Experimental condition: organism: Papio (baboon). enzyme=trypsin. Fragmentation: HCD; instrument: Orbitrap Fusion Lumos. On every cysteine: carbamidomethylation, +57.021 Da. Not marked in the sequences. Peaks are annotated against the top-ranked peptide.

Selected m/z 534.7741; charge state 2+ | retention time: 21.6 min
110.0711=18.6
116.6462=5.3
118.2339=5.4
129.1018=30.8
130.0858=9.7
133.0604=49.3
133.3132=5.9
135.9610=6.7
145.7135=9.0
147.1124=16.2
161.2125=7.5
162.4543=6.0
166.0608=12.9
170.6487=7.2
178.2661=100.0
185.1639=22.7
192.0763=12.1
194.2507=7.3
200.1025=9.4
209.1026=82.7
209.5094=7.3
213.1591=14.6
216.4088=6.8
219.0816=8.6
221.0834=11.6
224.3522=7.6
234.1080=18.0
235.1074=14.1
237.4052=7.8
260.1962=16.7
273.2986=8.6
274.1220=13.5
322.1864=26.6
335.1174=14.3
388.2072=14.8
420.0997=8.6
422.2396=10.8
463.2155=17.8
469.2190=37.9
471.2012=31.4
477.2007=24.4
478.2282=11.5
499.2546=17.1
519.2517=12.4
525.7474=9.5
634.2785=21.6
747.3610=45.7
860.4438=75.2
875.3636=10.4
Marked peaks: y4 = 519.2517, y5 +D = 634.2785, y6 +L = 747.3610, y7 +L = 860.4438, y8²⁺ +H = 499.2546, b2 +AH = 209.1026, b3 +L = 322.1864, immonium H = 110.0711
Shortlist:
1. AHLLDNTER (99%)
Molecular formula: C44H73N15O16
Theoretical neutral mass: 1067.5360 Da
Protein match: Vesicle transport through interaction with t-SNAREs homolog 1A (VTI1A, A0A2I3LJT0)
Position in protein: 123-131
Precursor neutral mass: 1067.534 Da